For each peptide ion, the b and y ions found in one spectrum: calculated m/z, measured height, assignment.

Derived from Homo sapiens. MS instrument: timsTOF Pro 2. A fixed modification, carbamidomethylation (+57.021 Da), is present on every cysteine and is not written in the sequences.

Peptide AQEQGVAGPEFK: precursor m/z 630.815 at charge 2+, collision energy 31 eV
577.2980[100] [y5]
1061.5262[97] [y10]
648.3351[80] [y6]
804.4250[69] [y8]
932.4836[63] [y9]
329.1456[55] [b3]
747.4036[46] [y7]
457.2041[35] [b4]
613.2940[35] [b6]
684.3311[26] [b7]
520.2766[19] [y4]
514.2256[11] [b5]

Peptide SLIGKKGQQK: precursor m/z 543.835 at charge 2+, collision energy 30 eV
773.4628[100] [y7]
812.4988[42] [b8]
627.4188[39] [b6]
886.5469[39] [y8]
684.4403[37] [b7]
588.3464[36] [y5]
314.2074[31] [b3]
940.5574[25] [b9]
460.2514[24] [y4]
371.2289[20] [b4]
716.4413[13] [y6]

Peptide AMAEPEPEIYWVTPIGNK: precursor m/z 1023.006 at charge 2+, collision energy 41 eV
403.1646[100] [b4]
318.1772[94] [y3]
500.2173[88] [b5]
629.2599[70] [b6]
274.1220[69] [b3]
629.3617[64] [y6]
528.3140[61] [y5]
1642.8475[56] [y14]
968.4393[52] [b9]
1077.5728[34] [y9]
1416.7522[31] [y12]
1131.5027[23] [b10]
728.4301[13] [y7]
914.5094[13] [y8]
855.3553[10] [b8]

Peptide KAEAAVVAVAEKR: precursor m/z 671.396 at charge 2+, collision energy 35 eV
1142.6528[100] [y11]
570.3246[90] [b6]
1039.5782[82] [b11]
772.4676[79] [y7]
669.3930[78] [b7]
673.3992[76] [y6]
910.5356[66] [b10]
400.2191[60] [b4]
329.1819[59] [b3]
503.2936[55] [y4]
602.3621[52] [y5]
942.5731[45] [y9]
303.2139[41] [y2]
740.4301[29] [b8]
1213.6899[28] [y12]
871.5359[17] [y8]
1013.6102[15] [y10]
471.2562[12] [b5]

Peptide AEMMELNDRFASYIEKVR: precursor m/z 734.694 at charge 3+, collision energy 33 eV
1001.4979[100] [y16 2+]
870.4574[93] [y14 2+]
935.9777[85] [y15 2+]
805.9361[84] [y13 2+]
332.1275[59] [b3]
894.5043[48] [y7]
531.3250[37] [y4]
807.4723[34] [y6]
965.5414[32] [y8]
692.3726[31] [y11 2+]
619.2706[28] [b10 2+]
634.8591[28] [y10 2+]
404.2398[27] [y6 2+]
463.1679[27] [b4]
201.0870[25] [b2]
749.3940[25] [y12 2+]
447.7558[24] [y7 2+]
654.7892[24] [b11 2+]
1066.0192[22] [y17 2+]
819.3375[21] [b7]
592.2106[20] [b5]
1014.4819[20] [b17 2+]
698.3052[18] [b12 2+]
836.3789[17] [b14 2+]
934.3645[17] [b8]
483.2744[16] [y8 2+]
545.7365[16] [b9 2+]
1112.6099[16] [y9]
402.2823[15] [y3]
1308.5712[15] [b11]
705.2946[15] [b6]
644.4090[11] [y5]
1395.6031[4] [b12]
1090.4656[3] [b9]